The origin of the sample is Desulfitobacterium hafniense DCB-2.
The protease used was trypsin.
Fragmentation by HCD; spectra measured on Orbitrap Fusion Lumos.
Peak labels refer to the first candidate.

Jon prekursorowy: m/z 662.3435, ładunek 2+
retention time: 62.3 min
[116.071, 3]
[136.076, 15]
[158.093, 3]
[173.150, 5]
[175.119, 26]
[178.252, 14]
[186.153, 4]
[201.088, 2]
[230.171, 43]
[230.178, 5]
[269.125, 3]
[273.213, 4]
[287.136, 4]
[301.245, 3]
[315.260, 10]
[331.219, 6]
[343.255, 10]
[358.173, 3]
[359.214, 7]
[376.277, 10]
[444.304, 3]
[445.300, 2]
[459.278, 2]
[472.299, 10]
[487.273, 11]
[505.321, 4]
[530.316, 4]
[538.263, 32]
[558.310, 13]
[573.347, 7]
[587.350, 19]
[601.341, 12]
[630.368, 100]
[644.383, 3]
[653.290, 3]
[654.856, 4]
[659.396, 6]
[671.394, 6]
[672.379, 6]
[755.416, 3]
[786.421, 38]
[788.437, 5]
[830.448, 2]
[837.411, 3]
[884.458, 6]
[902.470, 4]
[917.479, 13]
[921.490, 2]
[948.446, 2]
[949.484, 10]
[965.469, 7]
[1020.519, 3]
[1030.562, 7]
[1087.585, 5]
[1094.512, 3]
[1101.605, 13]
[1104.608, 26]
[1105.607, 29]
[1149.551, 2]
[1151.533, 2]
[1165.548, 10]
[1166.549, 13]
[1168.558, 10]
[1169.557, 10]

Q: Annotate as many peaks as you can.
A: 175.119 = y1 +R, 538.263 = y4 +YAE, 653.290 = y5 +D, 837.411 = y7 +AI, 965.469 = y8 +Q, 359.214 = b1 +(+229.16)-E, 487.273 = b2 +Q, 558.310 = b3 +A, 671.394 = b4 +I, 786.421 = b5 +D, 949.484 = b6 +Y, 1020.519 = b7 +A, 158.093 = y1-NH3, 287.136 = y2-NH3, 358.173 = y3-NH3, 948.446 = y8-NH3, 331.219 = a1, 459.278 = a2, 530.316 = a3, 921.490 = a6, 136.076 = imm. Y, 230.171 = intact tag

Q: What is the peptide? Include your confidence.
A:
1. (+229.16)-EQAIDYAER (confident, 99%)

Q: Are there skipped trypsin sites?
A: Zero missed sites.

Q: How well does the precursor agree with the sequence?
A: From the calculated m/z, 662.3407, an error of +4.2 ppm follows.

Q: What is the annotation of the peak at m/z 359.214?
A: Assignment for m/z 359.214: b1, i.e. the first residue (E), charge 1+.